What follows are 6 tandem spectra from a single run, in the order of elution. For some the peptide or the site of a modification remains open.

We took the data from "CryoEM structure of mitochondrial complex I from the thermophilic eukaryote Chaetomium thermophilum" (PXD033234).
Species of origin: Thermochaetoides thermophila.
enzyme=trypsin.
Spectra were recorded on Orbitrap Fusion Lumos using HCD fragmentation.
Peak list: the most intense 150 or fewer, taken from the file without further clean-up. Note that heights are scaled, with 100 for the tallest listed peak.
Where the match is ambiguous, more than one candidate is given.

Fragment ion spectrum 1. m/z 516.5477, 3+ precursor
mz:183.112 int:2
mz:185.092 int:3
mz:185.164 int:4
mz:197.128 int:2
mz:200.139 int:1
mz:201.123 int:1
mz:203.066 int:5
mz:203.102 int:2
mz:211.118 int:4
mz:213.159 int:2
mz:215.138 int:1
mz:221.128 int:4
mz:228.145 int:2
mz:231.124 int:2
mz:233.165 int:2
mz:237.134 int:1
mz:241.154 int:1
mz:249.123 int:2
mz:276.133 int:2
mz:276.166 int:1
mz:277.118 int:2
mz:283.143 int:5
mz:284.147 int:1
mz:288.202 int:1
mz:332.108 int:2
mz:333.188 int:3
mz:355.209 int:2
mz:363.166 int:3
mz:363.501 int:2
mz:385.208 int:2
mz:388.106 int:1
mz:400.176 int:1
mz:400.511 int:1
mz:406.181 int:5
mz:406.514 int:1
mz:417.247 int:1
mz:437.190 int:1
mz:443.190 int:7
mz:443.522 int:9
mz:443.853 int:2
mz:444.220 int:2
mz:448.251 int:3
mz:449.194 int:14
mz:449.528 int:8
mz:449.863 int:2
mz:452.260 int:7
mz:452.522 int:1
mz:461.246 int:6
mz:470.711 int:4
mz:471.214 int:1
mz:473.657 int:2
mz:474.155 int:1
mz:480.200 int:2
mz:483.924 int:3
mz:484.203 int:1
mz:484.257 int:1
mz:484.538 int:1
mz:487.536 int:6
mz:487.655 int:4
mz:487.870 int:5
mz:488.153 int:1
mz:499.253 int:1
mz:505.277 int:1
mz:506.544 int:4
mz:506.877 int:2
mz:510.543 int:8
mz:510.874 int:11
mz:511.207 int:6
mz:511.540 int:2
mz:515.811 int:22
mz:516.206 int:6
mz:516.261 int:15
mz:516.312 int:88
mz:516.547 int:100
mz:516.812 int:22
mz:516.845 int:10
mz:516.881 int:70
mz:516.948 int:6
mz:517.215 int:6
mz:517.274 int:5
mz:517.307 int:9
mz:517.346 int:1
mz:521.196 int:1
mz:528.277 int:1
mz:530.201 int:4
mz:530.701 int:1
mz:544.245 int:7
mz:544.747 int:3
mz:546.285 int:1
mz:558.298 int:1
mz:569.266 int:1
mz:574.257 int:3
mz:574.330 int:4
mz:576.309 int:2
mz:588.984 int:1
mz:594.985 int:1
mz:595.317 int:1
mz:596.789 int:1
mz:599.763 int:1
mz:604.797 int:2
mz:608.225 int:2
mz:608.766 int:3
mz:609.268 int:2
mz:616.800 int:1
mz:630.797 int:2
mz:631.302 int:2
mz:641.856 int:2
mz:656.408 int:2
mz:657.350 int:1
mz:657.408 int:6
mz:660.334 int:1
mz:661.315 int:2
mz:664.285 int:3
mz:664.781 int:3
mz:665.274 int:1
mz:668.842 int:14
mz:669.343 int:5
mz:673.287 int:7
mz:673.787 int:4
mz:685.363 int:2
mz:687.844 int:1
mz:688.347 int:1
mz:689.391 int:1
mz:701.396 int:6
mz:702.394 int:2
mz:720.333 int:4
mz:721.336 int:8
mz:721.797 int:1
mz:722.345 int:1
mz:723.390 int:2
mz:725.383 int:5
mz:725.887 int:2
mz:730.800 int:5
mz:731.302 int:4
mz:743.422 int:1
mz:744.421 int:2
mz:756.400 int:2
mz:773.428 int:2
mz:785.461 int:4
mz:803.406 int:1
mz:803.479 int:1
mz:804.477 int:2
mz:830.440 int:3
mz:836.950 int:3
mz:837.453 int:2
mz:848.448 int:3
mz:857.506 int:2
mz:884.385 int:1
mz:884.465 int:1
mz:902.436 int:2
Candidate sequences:
1) SDEEFEAQIQSAR with a calcium ion in place of two protons (+37.947 Da); the site is not settled, 90%
Ions assigned: {"333.188": "y3", "461.246": "y4", "231.124": "y4++", "574.330": "y5", "773.428": "y7", "470.711": "y8++", "544.245": "y9++", "608.766": "y10++", "406.181": "y10+++", "673.287": "y11++", "449.194": "y11+++", "730.800": "y12++", "487.536": "y12+++", "203.066": "b2", "332.108": "b3", "228.145": "y2-H2O", "444.220": "y4-NH3", "685.363": "y6-NH3", "756.400": "y7-NH3", "599.763": "y10-H2O++", "664.285": "y11-H2O++", "721.797": "y12-H2O++", "510.543": "parent-H2O+++", "510.874": "parent-NH3+++", "516.547": "parent+++", "406.514": "y10+++ isotope", "449.528": "y11+++ isotope", "449.863": "y11+++ 2nd isotope", "471.214": "y8++ isotope", "487.870": "y12+++ isotope", "511.207": "parent-NH3+++ isotope", "511.540": "parent-NH3+++ 2nd isotope", "516.881": "parent+++ isotope", "517.215": "parent+++ 2nd isotope", "544.747": "y9++ isotope", "609.268": "y10++ isotope", "664.781": "y11-H2O++ isotope", "673.787": "y11++ isotope", "731.302": "y12++ isotope"}

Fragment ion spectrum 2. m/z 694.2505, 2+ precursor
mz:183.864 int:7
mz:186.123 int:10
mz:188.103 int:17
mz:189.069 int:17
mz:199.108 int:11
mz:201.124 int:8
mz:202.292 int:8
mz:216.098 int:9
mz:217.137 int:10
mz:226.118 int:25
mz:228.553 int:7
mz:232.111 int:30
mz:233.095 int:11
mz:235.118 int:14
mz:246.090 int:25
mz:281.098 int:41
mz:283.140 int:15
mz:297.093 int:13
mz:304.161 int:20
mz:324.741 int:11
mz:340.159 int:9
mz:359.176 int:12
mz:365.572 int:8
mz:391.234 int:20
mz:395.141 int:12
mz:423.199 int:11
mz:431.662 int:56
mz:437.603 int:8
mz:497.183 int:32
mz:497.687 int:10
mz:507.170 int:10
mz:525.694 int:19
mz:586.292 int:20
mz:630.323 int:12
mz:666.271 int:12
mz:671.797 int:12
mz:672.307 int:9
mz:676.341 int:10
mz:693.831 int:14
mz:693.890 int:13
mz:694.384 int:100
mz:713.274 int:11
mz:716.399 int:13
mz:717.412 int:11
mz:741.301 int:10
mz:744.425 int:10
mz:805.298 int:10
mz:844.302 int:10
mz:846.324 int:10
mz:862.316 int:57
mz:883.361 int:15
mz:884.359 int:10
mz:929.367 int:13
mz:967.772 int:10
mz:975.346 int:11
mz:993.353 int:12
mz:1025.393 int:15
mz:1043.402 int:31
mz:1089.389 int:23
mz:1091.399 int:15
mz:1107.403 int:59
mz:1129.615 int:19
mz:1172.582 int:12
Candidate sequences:
1) GPAGGMGGM[Dioxidation]GGMGGMM, 20%
2) GPAGGM[Dioxidation]GGMGGMGGMM, 15%
3) other, 65%
The fragments leave the site open.
Ions assigned (best match): {"281.098": "y2", "395.141": "y4", "226.118": "b3", "283.140": "b4", "340.159": "b5", "805.298": "b10", "862.316": "b11", "993.353": "b12", "1107.403": "b14", "844.302": "b11-H2O", "975.346": "b12-H2O", "1089.389": "b14-H2O", "246.090": "internal-GGM"}

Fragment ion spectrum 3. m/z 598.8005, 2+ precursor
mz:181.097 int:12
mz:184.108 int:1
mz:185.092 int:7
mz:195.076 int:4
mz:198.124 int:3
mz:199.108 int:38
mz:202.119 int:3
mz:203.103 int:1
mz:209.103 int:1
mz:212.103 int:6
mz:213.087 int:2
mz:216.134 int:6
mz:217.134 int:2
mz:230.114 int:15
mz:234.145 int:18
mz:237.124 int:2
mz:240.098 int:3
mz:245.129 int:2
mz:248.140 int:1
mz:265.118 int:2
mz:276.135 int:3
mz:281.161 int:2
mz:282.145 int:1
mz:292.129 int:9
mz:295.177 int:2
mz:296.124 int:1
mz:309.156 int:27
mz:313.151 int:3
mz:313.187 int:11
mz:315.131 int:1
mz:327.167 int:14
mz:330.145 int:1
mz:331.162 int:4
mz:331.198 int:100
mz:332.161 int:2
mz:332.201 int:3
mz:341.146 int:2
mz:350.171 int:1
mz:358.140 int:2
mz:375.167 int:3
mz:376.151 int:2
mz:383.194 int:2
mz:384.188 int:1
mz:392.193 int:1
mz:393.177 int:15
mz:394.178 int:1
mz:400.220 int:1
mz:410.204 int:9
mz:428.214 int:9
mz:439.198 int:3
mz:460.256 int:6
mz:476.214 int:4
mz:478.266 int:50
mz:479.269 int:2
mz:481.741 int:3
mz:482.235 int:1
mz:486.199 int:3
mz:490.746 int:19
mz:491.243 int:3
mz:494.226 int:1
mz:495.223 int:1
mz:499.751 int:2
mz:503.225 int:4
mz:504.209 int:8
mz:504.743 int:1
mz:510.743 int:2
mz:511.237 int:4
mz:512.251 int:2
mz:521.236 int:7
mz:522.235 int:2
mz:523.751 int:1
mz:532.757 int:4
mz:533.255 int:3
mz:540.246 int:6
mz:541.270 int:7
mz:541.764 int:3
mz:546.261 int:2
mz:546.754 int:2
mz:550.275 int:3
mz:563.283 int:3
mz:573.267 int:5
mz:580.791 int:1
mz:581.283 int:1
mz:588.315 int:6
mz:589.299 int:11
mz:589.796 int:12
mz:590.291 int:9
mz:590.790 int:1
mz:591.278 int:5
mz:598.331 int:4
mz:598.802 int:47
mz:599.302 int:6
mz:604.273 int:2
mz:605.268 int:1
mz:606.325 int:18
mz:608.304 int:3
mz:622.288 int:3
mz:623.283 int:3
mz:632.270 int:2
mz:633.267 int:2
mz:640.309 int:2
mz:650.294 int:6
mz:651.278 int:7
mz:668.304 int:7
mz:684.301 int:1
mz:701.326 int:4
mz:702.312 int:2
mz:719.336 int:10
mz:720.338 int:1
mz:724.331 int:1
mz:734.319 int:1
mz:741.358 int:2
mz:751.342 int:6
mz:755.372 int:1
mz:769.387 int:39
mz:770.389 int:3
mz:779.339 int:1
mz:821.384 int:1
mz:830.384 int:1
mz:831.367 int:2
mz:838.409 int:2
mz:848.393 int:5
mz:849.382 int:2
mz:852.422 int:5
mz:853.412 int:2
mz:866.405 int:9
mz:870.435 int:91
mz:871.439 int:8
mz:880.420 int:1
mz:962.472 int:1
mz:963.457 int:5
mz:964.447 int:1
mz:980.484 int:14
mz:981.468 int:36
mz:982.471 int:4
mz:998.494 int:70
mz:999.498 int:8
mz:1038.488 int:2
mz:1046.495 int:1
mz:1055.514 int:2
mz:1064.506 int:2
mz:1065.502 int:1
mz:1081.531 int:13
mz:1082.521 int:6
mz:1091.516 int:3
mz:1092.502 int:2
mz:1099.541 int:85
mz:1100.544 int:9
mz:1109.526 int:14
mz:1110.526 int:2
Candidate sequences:
1) PTQTYQFPSK, 99%
Formula: C55H81N13O17
Intensity explained: 84%
Cleavage: one end was not made by the enzyme
Residues whose order the peaks leave open: S9-K10
Ions assigned: {"234.145": "y2", "331.198": "y3", "478.266": "y4", "606.325": "y5", "769.387": "y6", "870.435": "y7", "998.494": "y8", "499.751": "y8++", "1099.541": "y9", "550.275": "y9++", "199.108": "b2", "327.167": "b3", "428.214": "b4", "591.278": "b5", "719.336": "b6", "866.405": "b7", "963.457": "b8", "216.134": "y2-H2O", "313.187": "y3-H2O", "460.256": "y4-H2O", "588.315": "y5-H2O", "589.299": "y5-NH3", "852.422": "y7-H2O", "853.412": "y7-NH3", "980.484": "y8-H2O", "981.468": "y8-NH3", "490.746": "y8-H2O++", "1081.531": "y9-H2O", "1082.521": "y9-NH3", "541.270": "y9-H2O++", "541.764": "y9-NH3++", "181.097": "b2-H2O", "309.156": "b3-H2O", "410.204": "b4-H2O", "573.267": "b5-H2O", "701.326": "b6-H2O", "702.312": "b6-NH3", "848.393": "b7-H2O", "849.382": "b7-NH3", "400.220": "a4", "563.283": "a5", "838.409": "a7", "589.796": "parent-H2O++", "598.802": "parent++", "185.092": "internal-PS", "202.119": "internal-TQ-CO", "212.103": "internal-TQ-H2O", "217.134": "internal-FP-CO", "230.114": "internal-TQ", "237.124": "internal-TY-CO", "245.129": "internal-FP", "248.140": "internal-QF-CO", "265.118": "internal-TY", "276.135": "internal-QF", "292.129": "internal-YQ", "313.151": "internal-TQT-H2O", "331.162": "internal-TQT", "332.161": "internal-FPS", "375.167": "internal-QTY-H2O", "393.177": "internal-QTY", "439.198": "internal-YQF", "494.226": "internal-TQTY", "521.236": "internal-QTYQ", "540.246": "internal-TYQF", "332.201": "y3 isotope", "394.178": "internal-QTY isotope", "479.269": "y4 isotope", "491.243": "y8-H2O++ isotope", "522.235": "internal-QTYQ isotope", "599.302": "parent++ isotope", "720.338": "b6 isotope", "770.389": "y6 isotope", "871.439": "y7 isotope", "982.471": "y8-NH3 isotope", "999.498": "y8 isotope", "1100.544": "y9 isotope"}

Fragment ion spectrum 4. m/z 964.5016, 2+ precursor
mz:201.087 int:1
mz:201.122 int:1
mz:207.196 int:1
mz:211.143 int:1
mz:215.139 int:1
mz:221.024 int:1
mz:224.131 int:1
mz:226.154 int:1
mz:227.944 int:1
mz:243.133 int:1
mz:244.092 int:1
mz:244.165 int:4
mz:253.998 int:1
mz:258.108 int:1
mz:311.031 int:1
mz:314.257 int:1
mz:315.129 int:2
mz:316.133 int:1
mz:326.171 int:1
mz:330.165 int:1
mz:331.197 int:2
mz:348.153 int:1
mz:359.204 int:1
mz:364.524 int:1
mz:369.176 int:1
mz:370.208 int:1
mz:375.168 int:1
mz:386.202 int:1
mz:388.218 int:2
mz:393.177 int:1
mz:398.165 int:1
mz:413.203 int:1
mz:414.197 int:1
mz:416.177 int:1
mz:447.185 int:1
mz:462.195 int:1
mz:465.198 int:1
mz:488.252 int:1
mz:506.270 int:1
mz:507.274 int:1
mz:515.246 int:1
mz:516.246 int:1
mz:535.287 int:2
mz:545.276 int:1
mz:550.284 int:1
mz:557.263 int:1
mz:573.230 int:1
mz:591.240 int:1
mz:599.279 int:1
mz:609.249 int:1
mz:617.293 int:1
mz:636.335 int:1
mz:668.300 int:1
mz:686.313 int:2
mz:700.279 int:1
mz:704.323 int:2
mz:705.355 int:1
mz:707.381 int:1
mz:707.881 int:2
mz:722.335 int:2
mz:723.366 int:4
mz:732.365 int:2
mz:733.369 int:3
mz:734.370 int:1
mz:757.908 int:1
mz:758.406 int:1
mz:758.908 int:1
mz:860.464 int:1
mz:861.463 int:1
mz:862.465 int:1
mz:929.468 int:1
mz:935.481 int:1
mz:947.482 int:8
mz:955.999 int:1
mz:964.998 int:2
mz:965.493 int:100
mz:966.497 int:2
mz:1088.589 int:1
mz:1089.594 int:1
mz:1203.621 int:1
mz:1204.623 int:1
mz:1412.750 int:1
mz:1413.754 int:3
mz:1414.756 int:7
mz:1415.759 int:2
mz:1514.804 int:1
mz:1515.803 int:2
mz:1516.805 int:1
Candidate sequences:
1) GGEAVTPIDNIKPEFPSR as its M+1 isotope, 75%
2) GGEAVTPIDN[Deamidated]IKPEFPSR, 20%
The extra dalton could be deamidation or an isotope peak.
Ions assigned (best match): {"359.204": "y3", "506.270": "y4", "732.365": "y6", "860.464": "y7", "1412.750": "y12", "935.481": "y17++", "244.092": "b3", "315.129": "b4", "414.197": "b5", "515.246": "b6", "617.293": "y5-H2O", "535.287": "y9-H2O++", "386.202": "a5", "316.133": "b4 isotope", "507.274": "y4 isotope", "516.246": "b6 isotope", "733.369": "y6 isotope", "734.370": "y6 2nd isotope", "861.463": "y7 isotope", "862.465": "y7 2nd isotope", "1413.754": "y12 isotope"}

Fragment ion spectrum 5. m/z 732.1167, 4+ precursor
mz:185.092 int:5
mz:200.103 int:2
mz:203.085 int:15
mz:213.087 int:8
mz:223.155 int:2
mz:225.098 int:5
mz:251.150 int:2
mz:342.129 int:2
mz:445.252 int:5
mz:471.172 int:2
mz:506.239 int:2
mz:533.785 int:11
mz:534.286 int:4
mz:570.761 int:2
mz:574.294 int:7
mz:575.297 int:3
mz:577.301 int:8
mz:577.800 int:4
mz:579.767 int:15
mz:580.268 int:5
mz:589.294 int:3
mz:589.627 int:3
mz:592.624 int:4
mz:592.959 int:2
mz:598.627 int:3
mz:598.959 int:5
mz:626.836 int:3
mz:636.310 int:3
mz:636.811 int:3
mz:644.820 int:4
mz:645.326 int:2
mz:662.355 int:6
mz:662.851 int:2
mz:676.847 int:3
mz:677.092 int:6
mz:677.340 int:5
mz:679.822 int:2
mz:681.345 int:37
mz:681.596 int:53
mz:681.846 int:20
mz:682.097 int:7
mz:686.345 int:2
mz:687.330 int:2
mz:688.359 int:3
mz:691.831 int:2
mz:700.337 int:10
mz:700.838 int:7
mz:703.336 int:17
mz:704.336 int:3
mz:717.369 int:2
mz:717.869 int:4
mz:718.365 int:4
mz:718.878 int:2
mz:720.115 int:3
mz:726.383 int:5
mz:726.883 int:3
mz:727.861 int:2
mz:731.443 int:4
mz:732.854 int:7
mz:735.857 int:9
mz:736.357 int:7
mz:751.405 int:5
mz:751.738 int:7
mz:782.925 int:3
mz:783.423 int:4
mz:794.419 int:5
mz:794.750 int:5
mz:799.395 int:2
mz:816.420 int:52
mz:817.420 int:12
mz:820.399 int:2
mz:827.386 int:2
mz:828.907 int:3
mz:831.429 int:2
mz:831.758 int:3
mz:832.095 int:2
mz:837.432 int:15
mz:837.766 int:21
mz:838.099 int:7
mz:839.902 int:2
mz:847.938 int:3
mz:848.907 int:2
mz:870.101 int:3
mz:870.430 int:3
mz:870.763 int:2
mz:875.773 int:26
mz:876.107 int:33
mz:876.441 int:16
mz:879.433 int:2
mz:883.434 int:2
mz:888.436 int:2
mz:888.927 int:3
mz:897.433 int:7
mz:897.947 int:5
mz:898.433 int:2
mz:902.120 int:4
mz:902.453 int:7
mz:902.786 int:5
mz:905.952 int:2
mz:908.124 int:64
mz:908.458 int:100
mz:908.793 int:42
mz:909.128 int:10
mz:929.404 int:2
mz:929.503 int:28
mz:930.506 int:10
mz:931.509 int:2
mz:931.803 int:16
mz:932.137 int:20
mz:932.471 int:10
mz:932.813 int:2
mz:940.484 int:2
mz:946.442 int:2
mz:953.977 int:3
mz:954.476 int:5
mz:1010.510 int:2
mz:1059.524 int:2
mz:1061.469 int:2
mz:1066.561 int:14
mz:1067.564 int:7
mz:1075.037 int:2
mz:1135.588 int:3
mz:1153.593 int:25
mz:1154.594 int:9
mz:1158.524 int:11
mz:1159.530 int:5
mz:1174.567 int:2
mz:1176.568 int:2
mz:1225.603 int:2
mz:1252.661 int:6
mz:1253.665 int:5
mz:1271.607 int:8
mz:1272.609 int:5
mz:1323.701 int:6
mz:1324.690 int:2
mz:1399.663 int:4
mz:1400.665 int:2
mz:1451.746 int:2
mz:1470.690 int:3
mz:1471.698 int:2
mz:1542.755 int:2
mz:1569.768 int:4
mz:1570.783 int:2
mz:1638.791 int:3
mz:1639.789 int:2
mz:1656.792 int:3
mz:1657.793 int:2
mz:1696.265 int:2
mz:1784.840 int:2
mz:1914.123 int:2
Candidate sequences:
1) MAPDEEIRSTTEIQAVSHIIEENGVR as its M+1 isotope, 99%
Formula: C122H202N36O45S
Intensity explained: 74%
Residues whose order the peaks leave open: I7-E12, N23-R26
Ions assigned: {"445.252": "y4", "574.294": "y5", "703.336": "y6", "816.420": "y7", "929.503": "y8", "1066.561": "y9", "533.785": "y9++", "1153.593": "y10", "577.301": "y10++", "1252.661": "y11", "626.836": "y11++", "1323.701": "y12", "662.355": "y12++", "1451.746": "y13", "726.383": "y13++", "782.925": "y14++", "751.405": "y20+++", "794.419": "y21+++", "837.432": "y22+++", "875.773": "y23+++", "908.124": "y24+++", "681.345": "y24++++", "931.803": "y25+++", "203.085": "b2", "799.395": "y7-NH3", "1135.588": "y10-H2O", "717.869": "y13-NH3++", "185.092": "internal-PD-CO", "200.103": "internal-QA", "213.087": "internal-PD", "223.155": "internal-HI-CO", "225.098": "internal-SH", "251.150": "internal-HI", "342.129": "internal-PDE", "471.172": "internal-PDEE", "534.286": "y9++ isotope", "575.297": "y5 isotope", "577.800": "y10++ isotope", "662.851": "y12++ isotope", "681.596": "y24++++ isotope", "681.846": "y24++++ 2nd isotope", "682.097": "y24++++ 3rd isotope", "704.336": "y6 isotope", "718.365": "y13-NH3++ isotope", "726.883": "y13++ isotope", "751.738": "y20+++ isotope", "783.423": "y14++ isotope", "794.750": "y21+++ isotope", "817.420": "y7 isotope", "837.766": "y22+++ isotope", "838.099": "y22+++ 2nd isotope", "876.107": "y23+++ isotope", "876.441": "y23+++ 2nd isotope", "908.458": "y24+++ isotope", "908.793": "y24+++ 2nd isotope", "909.128": "y24+++ 3rd isotope", "930.506": "y8 isotope", "931.509": "y8 2nd isotope", "932.137": "y25+++ isotope", "932.471": "y25+++ 2nd isotope", "932.813": "y25+++ 3rd isotope", "1067.564": "y9 isotope", "1154.594": "y10 isotope", "1253.665": "y11 isotope"}

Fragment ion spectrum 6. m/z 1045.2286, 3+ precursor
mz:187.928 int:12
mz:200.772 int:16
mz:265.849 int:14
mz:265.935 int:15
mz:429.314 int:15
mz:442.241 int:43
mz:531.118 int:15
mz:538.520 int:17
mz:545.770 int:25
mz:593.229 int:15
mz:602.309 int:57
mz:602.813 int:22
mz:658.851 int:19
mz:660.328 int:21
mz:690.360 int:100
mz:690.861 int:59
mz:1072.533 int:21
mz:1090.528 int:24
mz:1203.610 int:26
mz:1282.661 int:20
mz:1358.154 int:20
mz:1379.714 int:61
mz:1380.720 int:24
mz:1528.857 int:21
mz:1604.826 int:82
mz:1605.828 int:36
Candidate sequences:
1) RIGDPPGGNPELIVLPQPPLPVTDEENLR as its M+1 isotope, 90%
Formula: C139H226N38O44
Intensity explained: 83%
Residues whose order the peaks leave open: R1-D4, P5-E11, V14-L15, P16-Q17, P19-L20, P21-D24, E25-R29
Ions assigned: {"660.328": "y5", "1072.533": "y9", "1282.661": "y11", "1379.714": "y12", "690.360": "y12++", "1604.826": "y14", "442.241": "b4", "1090.528": "b11", "545.770": "b11++", "1203.610": "b12", "602.309": "b12++", "658.851": "b13++", "1528.857": "b15", "602.813": "b12++ isotope", "690.861": "y12++ isotope", "1380.720": "y12 isotope", "1605.828": "y14 isotope"}